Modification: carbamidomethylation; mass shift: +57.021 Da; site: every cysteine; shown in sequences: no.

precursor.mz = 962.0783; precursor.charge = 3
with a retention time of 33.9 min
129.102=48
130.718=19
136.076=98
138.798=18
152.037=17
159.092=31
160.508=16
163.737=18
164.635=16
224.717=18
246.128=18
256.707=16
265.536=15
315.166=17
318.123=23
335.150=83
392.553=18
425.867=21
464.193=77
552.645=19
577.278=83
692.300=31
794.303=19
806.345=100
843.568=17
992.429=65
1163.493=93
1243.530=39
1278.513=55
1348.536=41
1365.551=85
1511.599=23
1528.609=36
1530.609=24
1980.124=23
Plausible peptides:
* AKDEGPENCLEIYSDGNWNDIECR, 0.98
Formula: C119H178N34O46S2; Calculated monoisotopic mass: 2883.2076 Da; Bond coverage: 12 of 23; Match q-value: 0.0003; Order not shown by the fragments: A1-D3, E4-E11, G16-N17, C23-R24
Peaks accounted for: imm(Y) 136.076 | imm(W) 159.092 | b(3) 315.166 | y(2)-NH3 318.123 | y(2) 335.150 | y(3) 464.193 | y(4) 577.278 | y(5) 692.300 | y(6) 806.345 | y(7) 992.429 | y(9) 1163.493 | b(11) 1243.530 | y(10) 1278.513 | y(11)-NH3 1348.536 | y(11) 1365.551 | y(12)-NH3 1511.599 | y(12) 1528.609

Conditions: Proteins were subjected to digestion with trypsin. MS instrument: Q Exactive.